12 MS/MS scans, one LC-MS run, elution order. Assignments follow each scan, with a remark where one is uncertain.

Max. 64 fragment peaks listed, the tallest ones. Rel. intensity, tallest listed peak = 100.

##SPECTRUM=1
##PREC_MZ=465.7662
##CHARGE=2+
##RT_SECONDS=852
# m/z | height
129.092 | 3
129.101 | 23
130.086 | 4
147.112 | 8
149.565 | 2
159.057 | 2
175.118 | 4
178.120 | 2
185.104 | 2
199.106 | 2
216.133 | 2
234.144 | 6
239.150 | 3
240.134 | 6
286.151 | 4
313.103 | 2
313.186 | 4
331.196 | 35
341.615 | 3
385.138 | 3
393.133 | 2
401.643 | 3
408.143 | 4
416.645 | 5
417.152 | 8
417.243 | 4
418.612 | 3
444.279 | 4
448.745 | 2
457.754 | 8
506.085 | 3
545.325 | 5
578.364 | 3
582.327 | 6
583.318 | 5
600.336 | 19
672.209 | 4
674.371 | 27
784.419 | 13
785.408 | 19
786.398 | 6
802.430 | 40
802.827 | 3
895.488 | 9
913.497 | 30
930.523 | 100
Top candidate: KQETLPSK
Confidence: very high, 99%
Fragment matches:
ion	m/z
y1-18	129.101
y1-17	130.086
y1	147.112
y2-18	216.133
y2	234.144
b2-18	239.150
b2-17	240.134
y3-18	313.186
y3	331.196
y4	444.279
y5	545.325
b5-18	582.327
b5	600.336
y6	674.371
b7	784.419
y7-17	785.408
y7	802.430
parent	930.523

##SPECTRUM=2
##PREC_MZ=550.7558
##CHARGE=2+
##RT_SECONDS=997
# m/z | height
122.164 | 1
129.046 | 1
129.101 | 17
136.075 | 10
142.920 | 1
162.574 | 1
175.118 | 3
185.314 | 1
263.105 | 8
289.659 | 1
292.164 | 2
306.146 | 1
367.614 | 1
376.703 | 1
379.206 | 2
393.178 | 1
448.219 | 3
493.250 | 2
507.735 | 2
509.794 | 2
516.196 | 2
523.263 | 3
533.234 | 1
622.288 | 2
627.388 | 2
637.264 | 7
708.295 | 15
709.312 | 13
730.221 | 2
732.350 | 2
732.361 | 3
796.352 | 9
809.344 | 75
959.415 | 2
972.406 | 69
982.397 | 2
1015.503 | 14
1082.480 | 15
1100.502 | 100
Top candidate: KYTAC[+58.0055]ETAR
Confidence: high, 90%
Fragment matches:
ion	m/z
imm Y	136.075
y1	175.118
b2	292.164
y5	637.264
y6	708.295
y7	809.344
y8	972.406
parent	1100.502

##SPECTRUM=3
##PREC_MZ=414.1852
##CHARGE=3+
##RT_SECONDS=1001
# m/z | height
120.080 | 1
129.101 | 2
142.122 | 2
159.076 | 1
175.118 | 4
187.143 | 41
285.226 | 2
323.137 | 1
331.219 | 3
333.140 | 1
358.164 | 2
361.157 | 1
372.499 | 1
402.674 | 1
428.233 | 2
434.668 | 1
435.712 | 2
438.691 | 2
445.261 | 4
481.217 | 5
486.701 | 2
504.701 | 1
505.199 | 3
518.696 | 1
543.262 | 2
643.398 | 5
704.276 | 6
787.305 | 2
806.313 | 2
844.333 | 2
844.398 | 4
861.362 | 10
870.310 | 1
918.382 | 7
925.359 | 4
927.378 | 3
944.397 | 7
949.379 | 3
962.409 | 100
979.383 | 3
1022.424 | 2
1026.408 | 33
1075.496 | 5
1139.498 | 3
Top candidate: TITGM[+15.9949]C[+58.0055]N[+0.9840]NRR
Confidence: high, 90%
Fragment matches:
ion	m/z
y1	175.118
a2	187.143
y2	331.219
y5^2	361.157
y6-64^2	402.674
y3-17	428.233
y6^2	434.668
y3	445.261
y8-18^2	504.701
y8-17^2	505.199
y4-17	543.262
y5-17	704.276
y7-64	861.362
y7	925.359
y8-64	962.409
y8	1026.408
y9-64	1075.496
y9	1139.498

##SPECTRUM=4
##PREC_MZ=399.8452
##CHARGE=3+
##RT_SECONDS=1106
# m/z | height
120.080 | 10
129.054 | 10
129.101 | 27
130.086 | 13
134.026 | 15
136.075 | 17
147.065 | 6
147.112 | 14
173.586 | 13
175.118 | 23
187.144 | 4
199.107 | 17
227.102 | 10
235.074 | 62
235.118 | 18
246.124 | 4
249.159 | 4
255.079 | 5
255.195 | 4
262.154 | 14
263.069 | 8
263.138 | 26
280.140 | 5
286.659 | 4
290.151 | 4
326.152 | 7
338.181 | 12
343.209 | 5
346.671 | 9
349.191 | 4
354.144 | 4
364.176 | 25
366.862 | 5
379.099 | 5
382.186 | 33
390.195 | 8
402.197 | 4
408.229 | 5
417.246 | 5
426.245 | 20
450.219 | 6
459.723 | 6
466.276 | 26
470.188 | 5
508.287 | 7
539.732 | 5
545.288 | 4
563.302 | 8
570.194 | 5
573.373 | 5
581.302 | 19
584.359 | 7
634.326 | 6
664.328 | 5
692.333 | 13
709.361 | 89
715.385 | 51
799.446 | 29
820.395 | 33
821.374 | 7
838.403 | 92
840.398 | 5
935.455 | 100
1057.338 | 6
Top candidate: TC[+58.0055]PEQDKYR
Confidence: high, 90%
Fragment matches:
ion	m/z
imm Y	136.075
y1	175.118
internal-PE-28	199.107
internal-PE	227.102
a2	235.074
b2	263.069
y6^3	280.140
y2	338.181
y5-17^2	346.671
y3	466.276
internal-PEQD	470.188
y8-18^2	539.732
y4	581.302
y5-17	692.333
y5	709.361
y6-18	820.395
y6-17	821.374
y6	838.403
y7	935.455

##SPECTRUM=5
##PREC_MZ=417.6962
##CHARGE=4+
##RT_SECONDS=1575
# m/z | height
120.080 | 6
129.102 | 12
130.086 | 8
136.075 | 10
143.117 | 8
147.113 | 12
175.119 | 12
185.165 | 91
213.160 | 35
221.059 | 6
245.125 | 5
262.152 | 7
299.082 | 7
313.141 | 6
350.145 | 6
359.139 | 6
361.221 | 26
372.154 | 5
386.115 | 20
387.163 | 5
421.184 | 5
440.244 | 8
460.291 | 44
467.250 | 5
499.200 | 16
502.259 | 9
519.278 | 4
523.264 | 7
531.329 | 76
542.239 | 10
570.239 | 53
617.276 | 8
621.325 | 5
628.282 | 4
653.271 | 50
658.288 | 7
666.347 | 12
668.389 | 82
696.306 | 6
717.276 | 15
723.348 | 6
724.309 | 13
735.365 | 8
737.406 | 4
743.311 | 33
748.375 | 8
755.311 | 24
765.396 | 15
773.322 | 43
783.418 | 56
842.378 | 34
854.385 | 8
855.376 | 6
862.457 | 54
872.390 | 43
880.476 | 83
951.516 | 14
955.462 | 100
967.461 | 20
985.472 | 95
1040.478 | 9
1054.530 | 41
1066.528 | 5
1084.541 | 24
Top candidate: SC[+58.0055]HLAM[+15.9949]APN[+0.9840]HAVVSR
Confidence: high, 90%
Fragment matches:
ion	m/z
y1	175.119
a2	221.059
y2-17	245.125
y2	262.152
internal-C[+58.0055]H	299.082
b6^2	359.139
y3	361.221
b3	386.115
internal-APN[+0.9840]H	421.184
y4	460.291
y9-18^2	467.250
b4	499.200
y5	531.329
a5	542.239
b5	570.239
b6-64	653.271
y6	668.389
b6	717.276
b7-64	724.309
y7-18	765.396
y7	783.418
y8-18	862.457
y8	880.476
y9	951.516

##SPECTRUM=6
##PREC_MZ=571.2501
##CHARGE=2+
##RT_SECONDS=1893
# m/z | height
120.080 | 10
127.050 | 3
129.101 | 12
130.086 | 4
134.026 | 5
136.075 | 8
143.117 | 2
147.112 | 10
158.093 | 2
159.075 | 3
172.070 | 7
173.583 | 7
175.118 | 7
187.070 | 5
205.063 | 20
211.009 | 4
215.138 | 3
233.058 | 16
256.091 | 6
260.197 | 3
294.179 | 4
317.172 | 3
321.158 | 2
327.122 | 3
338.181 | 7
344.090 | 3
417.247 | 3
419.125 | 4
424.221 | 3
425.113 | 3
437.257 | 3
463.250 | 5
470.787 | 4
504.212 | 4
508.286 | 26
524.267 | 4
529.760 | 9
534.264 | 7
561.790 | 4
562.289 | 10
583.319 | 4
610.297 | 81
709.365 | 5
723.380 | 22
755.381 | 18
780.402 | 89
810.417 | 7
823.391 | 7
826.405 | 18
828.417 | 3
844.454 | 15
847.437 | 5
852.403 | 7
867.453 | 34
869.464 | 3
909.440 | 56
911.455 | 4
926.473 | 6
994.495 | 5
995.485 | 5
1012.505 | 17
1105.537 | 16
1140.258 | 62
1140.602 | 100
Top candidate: C[+58.0055]AEGLGTNYR
Confidence: high, 90%
Fragment matches:
ion	m/z
a1	134.026
imm Y	136.075
y1-17	158.093
y1	175.118
a2	205.063
b2	233.058
y2-17	321.158
y2	338.181
b3-18	344.090
b4	419.125
y5	610.297
y6	723.380
y7	780.402
y8	909.440

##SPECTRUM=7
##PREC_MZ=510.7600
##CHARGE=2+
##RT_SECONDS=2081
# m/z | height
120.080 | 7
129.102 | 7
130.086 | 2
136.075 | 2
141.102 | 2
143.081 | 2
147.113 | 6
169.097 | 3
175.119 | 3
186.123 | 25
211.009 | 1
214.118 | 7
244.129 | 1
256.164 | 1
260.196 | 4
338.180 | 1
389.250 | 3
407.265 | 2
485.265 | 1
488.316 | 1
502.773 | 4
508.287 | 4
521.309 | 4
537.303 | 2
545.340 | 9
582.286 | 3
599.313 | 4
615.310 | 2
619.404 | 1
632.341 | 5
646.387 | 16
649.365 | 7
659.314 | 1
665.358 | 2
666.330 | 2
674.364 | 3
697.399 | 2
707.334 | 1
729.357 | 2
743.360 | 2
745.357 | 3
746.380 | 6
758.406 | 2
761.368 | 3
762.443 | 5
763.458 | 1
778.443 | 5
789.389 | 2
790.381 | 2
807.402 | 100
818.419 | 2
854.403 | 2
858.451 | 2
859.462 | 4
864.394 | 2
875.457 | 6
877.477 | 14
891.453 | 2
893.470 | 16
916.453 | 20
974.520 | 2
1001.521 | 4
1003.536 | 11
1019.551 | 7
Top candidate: NVC[+58.0055]TGVLTR
Confidence: high, 90%
Fragment matches:
ion	m/z
y1	175.119
a2	186.123
b2	214.118
y3	389.250
y4	488.316
y5	545.340
y6	646.387
b7	745.357
y7-18	789.389
y7-17	790.381
y7	807.402

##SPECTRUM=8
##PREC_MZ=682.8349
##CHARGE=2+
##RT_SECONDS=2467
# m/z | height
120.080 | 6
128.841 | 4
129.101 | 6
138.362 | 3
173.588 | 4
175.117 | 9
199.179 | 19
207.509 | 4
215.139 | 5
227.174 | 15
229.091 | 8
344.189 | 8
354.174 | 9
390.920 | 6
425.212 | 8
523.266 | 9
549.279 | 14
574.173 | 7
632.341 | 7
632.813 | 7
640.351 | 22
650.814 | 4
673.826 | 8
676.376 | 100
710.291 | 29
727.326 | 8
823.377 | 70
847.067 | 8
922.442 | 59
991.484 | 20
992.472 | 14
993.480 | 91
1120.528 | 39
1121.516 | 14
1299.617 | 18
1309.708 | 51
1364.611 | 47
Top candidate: AGGSVAVLC[+58.0055]PYNR
Confidence: high, 90%
Fragment matches:
ion	m/z
y1	175.117
b5-18	354.174
b6-18	425.212
y4	549.279
parent-18^2	673.826
y5	710.291
y6	823.377
y7	922.442
y8	993.480

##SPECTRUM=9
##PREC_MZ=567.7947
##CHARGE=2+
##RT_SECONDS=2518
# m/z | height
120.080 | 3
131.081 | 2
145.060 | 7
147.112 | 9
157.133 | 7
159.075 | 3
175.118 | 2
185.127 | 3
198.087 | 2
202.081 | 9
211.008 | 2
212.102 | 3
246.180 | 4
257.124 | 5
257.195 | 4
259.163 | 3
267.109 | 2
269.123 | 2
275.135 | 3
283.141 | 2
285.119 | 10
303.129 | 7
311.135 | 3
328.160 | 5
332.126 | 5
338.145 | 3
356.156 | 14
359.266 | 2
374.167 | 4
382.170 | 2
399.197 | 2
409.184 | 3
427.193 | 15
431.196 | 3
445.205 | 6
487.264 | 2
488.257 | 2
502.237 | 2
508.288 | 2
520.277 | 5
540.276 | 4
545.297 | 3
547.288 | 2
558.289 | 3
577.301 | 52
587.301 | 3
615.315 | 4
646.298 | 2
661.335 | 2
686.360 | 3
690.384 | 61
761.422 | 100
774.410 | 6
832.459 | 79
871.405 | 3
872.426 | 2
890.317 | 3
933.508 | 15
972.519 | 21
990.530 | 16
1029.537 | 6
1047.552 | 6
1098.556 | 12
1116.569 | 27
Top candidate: SGGTAALGC[+58.0055]LVK
Confidence: high, 90%
Fragment matches:
ion	m/z
internal-GT-28	131.081
b2	145.060
y1	147.112
internal-AL-28	157.133
internal-GT	159.075
internal-AL	185.127
b3	202.081
y2	246.180
a4	275.135
b4-18	285.119
b4	303.129
internal-LGC[+58.0055]	332.126
b5-18	356.156
y3	359.266
b5	374.167
b6-18	427.193
internal-GC[+58.0055]LV	431.196
b6	445.205
y4	520.277
b7-18	540.276
b7	558.289
y5	577.301
b8	615.315
y6	690.384
y7	761.422
y8	832.459
b10-18	871.405
y9	933.508
y10-18	972.519
y10	990.530
y11-18	1029.537
y11	1047.552

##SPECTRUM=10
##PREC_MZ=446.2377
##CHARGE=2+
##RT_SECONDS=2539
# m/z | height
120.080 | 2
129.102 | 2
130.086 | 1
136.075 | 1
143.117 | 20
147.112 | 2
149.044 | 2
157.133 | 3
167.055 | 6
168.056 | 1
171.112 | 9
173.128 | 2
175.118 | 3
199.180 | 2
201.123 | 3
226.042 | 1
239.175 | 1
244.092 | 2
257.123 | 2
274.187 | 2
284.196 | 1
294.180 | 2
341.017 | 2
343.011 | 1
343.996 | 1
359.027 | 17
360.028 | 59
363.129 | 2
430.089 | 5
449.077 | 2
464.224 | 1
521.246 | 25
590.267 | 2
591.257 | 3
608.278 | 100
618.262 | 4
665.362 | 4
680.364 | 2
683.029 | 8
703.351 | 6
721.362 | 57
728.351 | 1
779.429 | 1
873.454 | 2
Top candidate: GLLSGW(+31.99)AR
Confidence: high, 90%
Fragment matches:
ion	m/z
a2	143.117
b2	171.112
internal-LS-28	173.128
y1	175.118
internal-LS	201.123
b3	284.196
internal-SGW(+31.99)	363.129
y3	464.224
y4	521.246
y5-18	590.267
y5	608.278
y6-18	703.351
y6	721.362

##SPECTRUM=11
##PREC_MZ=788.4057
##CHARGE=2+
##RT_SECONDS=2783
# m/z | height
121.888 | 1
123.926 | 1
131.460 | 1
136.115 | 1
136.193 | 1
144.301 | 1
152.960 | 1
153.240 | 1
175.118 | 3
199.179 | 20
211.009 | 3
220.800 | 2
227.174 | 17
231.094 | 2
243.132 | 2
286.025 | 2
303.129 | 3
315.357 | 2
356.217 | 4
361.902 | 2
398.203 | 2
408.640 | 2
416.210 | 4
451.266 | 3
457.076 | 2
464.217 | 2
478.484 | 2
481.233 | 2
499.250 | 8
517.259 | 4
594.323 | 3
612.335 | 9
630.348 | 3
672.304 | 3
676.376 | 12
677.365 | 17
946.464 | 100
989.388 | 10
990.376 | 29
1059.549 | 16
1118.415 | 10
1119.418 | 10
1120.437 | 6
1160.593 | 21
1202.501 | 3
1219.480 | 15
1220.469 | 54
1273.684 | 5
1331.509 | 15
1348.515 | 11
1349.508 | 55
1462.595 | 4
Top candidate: SSQLTLPATQC[+58.0055]LAGK
Confidence: high, 85%
Fragment matches:
ion	m/z
b3	303.129
b4-18	398.203
b4	416.210
b5-18	499.250
b5	517.259
b6-18	612.335
b6	630.348
internal-PATQC[+58.0055]L	672.304
y9	946.464
y10	1059.549
y11	1160.593
y12	1273.684

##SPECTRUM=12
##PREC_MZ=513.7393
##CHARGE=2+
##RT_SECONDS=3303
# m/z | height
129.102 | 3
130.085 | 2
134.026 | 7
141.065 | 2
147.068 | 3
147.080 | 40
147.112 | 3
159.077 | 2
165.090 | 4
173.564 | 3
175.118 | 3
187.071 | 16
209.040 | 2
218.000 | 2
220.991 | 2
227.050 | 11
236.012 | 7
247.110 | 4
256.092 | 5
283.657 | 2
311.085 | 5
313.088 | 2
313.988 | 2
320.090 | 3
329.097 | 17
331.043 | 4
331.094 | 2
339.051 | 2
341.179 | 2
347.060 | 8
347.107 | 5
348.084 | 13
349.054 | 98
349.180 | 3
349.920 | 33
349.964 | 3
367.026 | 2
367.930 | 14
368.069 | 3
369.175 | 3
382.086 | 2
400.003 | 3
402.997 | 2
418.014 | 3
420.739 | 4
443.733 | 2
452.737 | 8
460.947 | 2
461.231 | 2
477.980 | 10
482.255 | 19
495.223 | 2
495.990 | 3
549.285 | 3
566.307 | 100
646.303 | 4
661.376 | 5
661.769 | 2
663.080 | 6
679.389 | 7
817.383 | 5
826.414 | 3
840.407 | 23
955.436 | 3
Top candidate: ADC[+58.0055]IPFFR
Confidence: moderate, 80%
Fragment matches:
ion	m/z
a2	159.077
y1	175.118
b2	187.071
y4^2	283.657
a3	320.090
b3	348.084
y4-17	549.285
y4	566.307
y5	679.389
y6	840.407
y7	955.436

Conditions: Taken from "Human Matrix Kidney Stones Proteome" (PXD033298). Organism of origin: Homo sapiens. Proteomic characterisation of human kidney matrix stones to describe their protein composition. Three stones from patients with nephrolithiasis were each analysed in up to three technical replicate LC-MS/MS runs, without a comparison group. Recorded for this sample: material: kidney matrix stone; clinical group: nephrolithiasis; extract: guanidine HCl/EDTA protein extract, tryptic digest. Enzymatic digestion was performed using trypsin. Note that the instrument was Orbitrap Fusion.